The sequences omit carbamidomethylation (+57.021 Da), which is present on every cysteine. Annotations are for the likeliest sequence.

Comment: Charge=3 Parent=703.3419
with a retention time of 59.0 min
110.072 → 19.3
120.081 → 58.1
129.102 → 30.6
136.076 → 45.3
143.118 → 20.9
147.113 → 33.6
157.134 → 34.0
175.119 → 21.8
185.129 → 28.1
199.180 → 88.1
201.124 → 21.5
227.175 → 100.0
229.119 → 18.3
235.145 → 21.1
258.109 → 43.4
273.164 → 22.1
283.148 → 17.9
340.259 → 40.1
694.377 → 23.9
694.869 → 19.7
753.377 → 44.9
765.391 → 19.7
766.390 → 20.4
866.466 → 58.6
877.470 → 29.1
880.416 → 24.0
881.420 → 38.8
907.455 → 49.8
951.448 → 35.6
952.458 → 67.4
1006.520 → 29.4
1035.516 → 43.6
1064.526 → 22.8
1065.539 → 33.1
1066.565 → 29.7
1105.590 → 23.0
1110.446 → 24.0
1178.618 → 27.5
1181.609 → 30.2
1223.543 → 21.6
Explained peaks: 147.113 [y1 +K], 753.377 [y6], 866.466 [y7 +L], 1066.565 [y9 +SL], 1181.609 [y10 +D], 129.102 [y1-H2O], 952.458 [y18-H2O++], 258.109 [internal EAG], 136.076 [imm(Y)]
Putative peptide: ADNEAGNAAIDSLLNYETVK (high)
PTMs: none
Elemental formula: C89H142N24O35
Calculated mass: 2107.0069 Da
Mass error: -1.5 ppm
Bonds covered: 5 of 19
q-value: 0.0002
Precursor neutral mass: 2107.004 Da

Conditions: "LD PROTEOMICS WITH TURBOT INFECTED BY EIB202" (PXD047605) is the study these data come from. The sample material stems from Scophthalmus maximus. Sample conditions: material: liver lipid droplets; time: 48 hours post-injection; treatment: PBS injection (control). Protease for the digest: trypsin. Peptides were fragmented with HCD and the spectra were recorded on Q Exactive HF.